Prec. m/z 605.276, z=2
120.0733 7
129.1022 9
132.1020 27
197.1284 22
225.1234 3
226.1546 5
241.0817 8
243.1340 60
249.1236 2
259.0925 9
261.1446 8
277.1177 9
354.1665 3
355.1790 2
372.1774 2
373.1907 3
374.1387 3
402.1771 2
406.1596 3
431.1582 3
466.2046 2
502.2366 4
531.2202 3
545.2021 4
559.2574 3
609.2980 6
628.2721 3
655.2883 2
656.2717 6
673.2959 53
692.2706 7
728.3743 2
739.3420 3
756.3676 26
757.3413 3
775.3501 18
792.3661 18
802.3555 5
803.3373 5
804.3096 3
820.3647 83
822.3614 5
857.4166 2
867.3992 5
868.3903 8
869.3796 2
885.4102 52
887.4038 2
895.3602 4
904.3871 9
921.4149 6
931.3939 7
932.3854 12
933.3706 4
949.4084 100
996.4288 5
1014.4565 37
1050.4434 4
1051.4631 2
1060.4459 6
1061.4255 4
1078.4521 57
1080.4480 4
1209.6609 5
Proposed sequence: KPM[Oxidation]EGNFEEI 0.99
Formula: C52H80N12O19S
Theoretical neutral mass: 1208.5383 Da
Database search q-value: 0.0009
Taxon: Homo sapiens
Neutral mass: 1208.537 Da
Order taken from the database: K1-P2
Explained peaks: y(1) = 132.1020; b(2) = 226.1546; EE-18 internal = 241.0817; y(2)-18 = 243.1340; FE-28 internal = 249.1236; EE internal = 259.0925; y(2) = 261.1446; FE internal = 277.1177; b(3)-18 = 355.1790; y(3)-18 = 372.1774; b(3) = 373.1907; PM[Oxidation]E internal = 374.1387; b(7)-17^2 = 402.1771; FEE internal = 406.1596; PM[Oxidation]EG internal = 431.1582; b(8)-18^2 = 466.2046; b(4) = 502.2366; b(9)-17^2 = 531.2202; PM[Oxidation]EGN internal = 545.2021; b(5) = 559.2574; b(6)-64 = 609.2980; b(6)-18 = 655.2883; b(6)-17 = 656.2717; b(6) = 673.2959; PM[Oxidation]EGNF internal = 692.2706; b(7)-64 = 756.3676; a(7) = 792.3661; b(7)-18 = 802.3555; b(7)-17 = 803.3373; b(7) = 820.3647; b(8)-64 = 885.4102; a(8) = 921.4149; b(8)-18 = 931.3939; b(8)-17 = 932.3854; b(8) = 949.4084; b(9)-64 = 1014.4565; b(9)-18 = 1060.4459; b(9)-17 = 1061.4255; b(9) = 1078.4521

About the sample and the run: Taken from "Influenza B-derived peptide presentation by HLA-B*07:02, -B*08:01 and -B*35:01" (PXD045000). The sample was prepared from Homo sapiens. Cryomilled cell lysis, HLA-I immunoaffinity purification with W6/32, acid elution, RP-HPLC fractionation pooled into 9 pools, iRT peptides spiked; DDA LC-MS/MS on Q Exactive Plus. Conditions of this sample: strain: C1R.B*07:02; material: B-lymphoblastoid cells; genotype: transfected with HLA-B*07:02; treatment: uninfected; extract: HLA class I peptides immunopurified with W6/32 antibody; fraction: pool 6. The samples were not digested with a protease.